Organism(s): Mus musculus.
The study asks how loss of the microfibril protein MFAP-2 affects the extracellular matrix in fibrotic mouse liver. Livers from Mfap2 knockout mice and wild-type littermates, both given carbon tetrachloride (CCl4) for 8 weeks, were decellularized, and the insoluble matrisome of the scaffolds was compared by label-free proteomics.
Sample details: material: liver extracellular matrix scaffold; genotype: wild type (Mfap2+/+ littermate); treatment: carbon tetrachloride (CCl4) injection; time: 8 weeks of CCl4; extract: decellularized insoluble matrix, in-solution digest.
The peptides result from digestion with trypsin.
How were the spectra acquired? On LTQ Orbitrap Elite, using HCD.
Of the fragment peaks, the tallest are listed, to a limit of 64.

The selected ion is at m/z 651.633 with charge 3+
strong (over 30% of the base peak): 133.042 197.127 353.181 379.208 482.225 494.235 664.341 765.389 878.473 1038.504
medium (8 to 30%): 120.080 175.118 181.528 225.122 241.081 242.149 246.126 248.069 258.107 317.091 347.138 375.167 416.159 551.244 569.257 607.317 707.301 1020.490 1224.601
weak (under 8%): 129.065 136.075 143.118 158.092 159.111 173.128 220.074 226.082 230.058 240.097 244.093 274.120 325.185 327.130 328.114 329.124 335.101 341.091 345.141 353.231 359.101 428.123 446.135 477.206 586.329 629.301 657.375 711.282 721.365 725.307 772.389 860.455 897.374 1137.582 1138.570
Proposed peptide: (pyro)-QLQESC(cam)SVC(cam)LTGLDGFR (prob. 99%)
Modified residues: cyclisation to pyroglutamate on the N-terminus, carbamidomethylation on C6 and carbamidomethylation on C9
Chemical formula: C81H129N23O29S2
Share of listed intensity explained: 85%
Bond coverage: 14 of 16
Protein's organism: Mus musculus
Neutral mass: 1951.877 Da
Fragment assignments:
mz,ion
120.080,imm F
133.042,imm C(cam)
158.092,y1-NH3+
175.118,y1+
197.127,a2+
220.074,internal SC(cam)-CO
225.122,b2+
230.058,internal SC(cam)-H2O
240.097,internal QE-H2O
242.149,internal LQ
246.126,internal C(cam)L-CO
248.069,internal SC(cam)
258.107,internal QE
274.120,internal C(cam)L
317.091,internal SC(cam)S-H2O
325.185,a3+
327.130,internal QES-H2O
335.101,internal SC(cam)S
345.141,internal QES
347.138,internal C(cam)SV
353.181,b3+
375.167,internal C(cam)LT
379.208,y3+
477.206,y4-NH3+
482.225,b4+
494.235,y4+
551.244,b5-H2O+
569.257,b5+
607.317,y5+
664.341,y6+
711.282,b6-H2O+
765.389,y7+
860.455,y8-H2O+
878.473,y8+
897.374,b8-H2O+
1020.490,y9-H2O+
1038.504,y9+
1137.582,y10+
1224.601,y11+